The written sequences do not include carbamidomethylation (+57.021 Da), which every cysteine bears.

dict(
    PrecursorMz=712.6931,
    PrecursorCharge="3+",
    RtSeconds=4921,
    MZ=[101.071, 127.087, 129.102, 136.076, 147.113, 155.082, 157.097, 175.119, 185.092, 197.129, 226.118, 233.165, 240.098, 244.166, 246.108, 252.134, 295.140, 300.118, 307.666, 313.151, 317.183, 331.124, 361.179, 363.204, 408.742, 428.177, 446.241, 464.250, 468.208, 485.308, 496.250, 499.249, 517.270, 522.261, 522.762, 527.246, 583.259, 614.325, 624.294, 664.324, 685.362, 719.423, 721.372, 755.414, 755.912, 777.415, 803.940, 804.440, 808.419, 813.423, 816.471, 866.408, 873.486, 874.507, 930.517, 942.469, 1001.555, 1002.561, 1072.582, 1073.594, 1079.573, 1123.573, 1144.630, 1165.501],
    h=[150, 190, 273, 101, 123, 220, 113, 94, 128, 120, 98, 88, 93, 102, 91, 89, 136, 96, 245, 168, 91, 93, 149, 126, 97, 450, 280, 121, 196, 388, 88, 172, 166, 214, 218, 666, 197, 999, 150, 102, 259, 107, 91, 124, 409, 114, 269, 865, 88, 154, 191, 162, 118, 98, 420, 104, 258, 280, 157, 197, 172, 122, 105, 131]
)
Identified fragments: y1 at 175.119; y5 at 517.270; y6 at 614.325; y6²⁺ at 307.666; y7 at 685.362; y8 at 813.423; y9 at 942.469; b2 at 155.082; b3 at 252.134; b5 at 468.208; b7 at 664.324; b8 at 777.415; a2 at 127.087; internal-SSA at 246.108; immonium Q at 101.071
Peptide call: GPPSEPVLTQTSEQAPSSAPR, probability 99%
Mods: none
Molecular formula: C90H146N26O34
Theoretical neutral mass: 2135.0495 Da
Error: +3.7 ppm
Matched intensity: 25%
Backbone bonds with an ion: 11 of 20
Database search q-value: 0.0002
Organism: Homo sapiens

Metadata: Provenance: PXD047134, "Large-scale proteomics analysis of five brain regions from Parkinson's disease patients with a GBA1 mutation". Sample origin: Homo sapiens. The sample: material: brain tissue; clinical group: control. Proteins were subjected to digestion with trypsin. Spectra from Q Exactive HF, fragmentation method HCD.